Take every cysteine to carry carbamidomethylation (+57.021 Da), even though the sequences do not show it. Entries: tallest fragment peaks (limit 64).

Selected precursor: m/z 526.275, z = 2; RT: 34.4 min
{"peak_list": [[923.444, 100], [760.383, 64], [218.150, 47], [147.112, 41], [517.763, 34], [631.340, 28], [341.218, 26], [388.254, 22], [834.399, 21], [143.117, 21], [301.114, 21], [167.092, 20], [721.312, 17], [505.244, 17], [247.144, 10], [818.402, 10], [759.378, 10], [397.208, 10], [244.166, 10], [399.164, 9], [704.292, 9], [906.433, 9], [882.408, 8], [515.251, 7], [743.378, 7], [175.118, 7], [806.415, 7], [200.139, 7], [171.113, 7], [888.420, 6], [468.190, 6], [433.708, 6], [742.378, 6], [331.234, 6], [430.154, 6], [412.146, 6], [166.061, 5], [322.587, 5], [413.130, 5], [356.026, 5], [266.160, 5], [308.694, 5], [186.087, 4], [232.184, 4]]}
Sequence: KYENEGIAK - 0.99
Chemical formula: C46H74N12O16
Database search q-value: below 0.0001
Peaks accounted for:
m/z 143.117: internal GI-CO
m/z 147.112: y1+
m/z 171.113: internal GI
m/z 200.139: y2-H2O+
m/z 218.150: y2+
m/z 301.114: internal NEG
m/z 331.234: y3+
m/z 388.254: y4+
m/z 430.154: internal ENEG
m/z 517.763: prec-NH3++
m/z 631.340: y6+
m/z 704.292: b6-NH3+
m/z 721.312: b6+
m/z 742.378: y7-H2O+
m/z 760.383: y7+
m/z 834.399: b7+
m/z 923.444: y8+

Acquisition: Recorded for this sample: organism: Bdellovibrio bacteriovorus; material: cells; extract: whole cell extract; method: Q Exactive, HCD, 120 min gradient. Protease used: trypsin. Which fragmentation method? HCD.